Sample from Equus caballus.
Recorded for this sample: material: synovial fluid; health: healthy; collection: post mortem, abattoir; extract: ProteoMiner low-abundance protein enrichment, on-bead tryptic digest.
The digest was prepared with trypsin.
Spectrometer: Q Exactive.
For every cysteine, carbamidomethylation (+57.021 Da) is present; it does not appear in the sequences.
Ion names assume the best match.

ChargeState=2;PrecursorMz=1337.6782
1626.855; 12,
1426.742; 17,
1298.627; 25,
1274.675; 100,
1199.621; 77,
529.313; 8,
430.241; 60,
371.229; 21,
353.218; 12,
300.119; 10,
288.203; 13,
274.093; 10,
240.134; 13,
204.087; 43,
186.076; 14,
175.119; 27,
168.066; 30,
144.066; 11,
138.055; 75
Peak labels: 175.12 (y1+ +R), 430.24 (y4+ +PSA), 529.31 (y5+ +V), 1199.62 (y11+), 1426.74 (y13+ +NI), 1626.86 (y15+ +SI), 371.23 (b3+ +EKL), 240.13 (b2-H2O+), 353.22 (b3-H2O+), 300.12 (PDS internal)
ID: EKLPDSSYQSINIPVTQNMVPSAR
Confidence in the match: 90%
Theoretical neutral mass: 2673.3432 Da
Precursor error: -0.5 ppm
Matched intensity: 44%
Backbone bonds with an ion: 7 of 23
Organism: Equus caballus
Order not shown by the fragments: E1-L3, P4-Q9, S10-I11, N12-I13, P14-M19, P21-A23